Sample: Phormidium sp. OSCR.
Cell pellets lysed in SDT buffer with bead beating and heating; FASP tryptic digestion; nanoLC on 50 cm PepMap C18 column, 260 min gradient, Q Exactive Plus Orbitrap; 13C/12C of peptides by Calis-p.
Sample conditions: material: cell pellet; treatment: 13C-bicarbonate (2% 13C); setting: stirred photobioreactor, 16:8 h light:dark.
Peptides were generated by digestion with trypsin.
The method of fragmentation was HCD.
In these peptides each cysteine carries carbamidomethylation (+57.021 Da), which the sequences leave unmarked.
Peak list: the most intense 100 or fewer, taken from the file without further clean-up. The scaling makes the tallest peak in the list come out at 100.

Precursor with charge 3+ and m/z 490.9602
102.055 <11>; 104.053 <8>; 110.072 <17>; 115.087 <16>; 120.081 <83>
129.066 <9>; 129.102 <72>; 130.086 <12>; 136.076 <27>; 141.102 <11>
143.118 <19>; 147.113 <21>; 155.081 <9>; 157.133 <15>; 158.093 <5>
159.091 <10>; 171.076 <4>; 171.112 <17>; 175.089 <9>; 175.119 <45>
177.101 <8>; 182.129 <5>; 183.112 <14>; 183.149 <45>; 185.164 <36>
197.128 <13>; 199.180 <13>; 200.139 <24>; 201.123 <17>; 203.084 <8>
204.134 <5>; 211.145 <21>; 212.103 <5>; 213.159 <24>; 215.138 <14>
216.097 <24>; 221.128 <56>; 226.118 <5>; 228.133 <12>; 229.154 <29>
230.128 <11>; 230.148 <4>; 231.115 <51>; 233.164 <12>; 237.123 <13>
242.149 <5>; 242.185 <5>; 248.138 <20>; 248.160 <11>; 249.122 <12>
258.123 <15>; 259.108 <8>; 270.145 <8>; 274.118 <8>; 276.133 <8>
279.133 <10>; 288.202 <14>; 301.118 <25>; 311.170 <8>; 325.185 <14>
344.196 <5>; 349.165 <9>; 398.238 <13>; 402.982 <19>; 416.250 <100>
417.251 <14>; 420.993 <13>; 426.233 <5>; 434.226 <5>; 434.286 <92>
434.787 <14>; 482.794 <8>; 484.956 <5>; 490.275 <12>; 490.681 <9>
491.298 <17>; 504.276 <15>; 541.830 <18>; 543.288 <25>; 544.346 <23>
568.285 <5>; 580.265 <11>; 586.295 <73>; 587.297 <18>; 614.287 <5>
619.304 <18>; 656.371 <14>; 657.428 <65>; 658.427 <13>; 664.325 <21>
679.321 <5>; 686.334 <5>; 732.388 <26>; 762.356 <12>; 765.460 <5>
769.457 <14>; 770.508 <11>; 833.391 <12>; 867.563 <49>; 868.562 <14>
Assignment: QFITNPIIKPATK
Est. probability: 99%
Modified residues: none
Chemical formula: C69H115N17O18
Calculated mass: 1469.8606 Da
Precursor mass error: -1.2 ppm
Share of listed intensity explained: 43%
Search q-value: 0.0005
Observed mass: 1469.859 Da
Specificity: one end was not made by the enzyme
Order not fixed by the main ion series: Q1-F2, T4-N5, P10-A11
Marked peaks: immonium F (120.081); y1-H2O+ (129.102); y1-NH3+ (130.086); y1+ (147.113); y2-H2O+ (230.148); a2+ (248.138); y2+ (248.160); b2-H2O+ (258.123); b2-NH3+ (259.108); int(PAT) (270.145); b2+ (276.133); int(NPI) (325.185); y4-H2O+ (398.238); y4+ (416.250); y4+ isotope (417.251); int(ITNP) (426.233); y8++ (434.286); y8++ isotope (434.787); y9-NH3++ (482.794); parent-H2O+++ (484.956); y10++ (541.830); y5+ (544.346); b5-H2O+ (586.295); b5-H2O+ isotope (587.297); y6+ (657.428); y6+ isotope (658.427); y7+ (770.508); y8+ (867.563); y8+ isotope (868.562)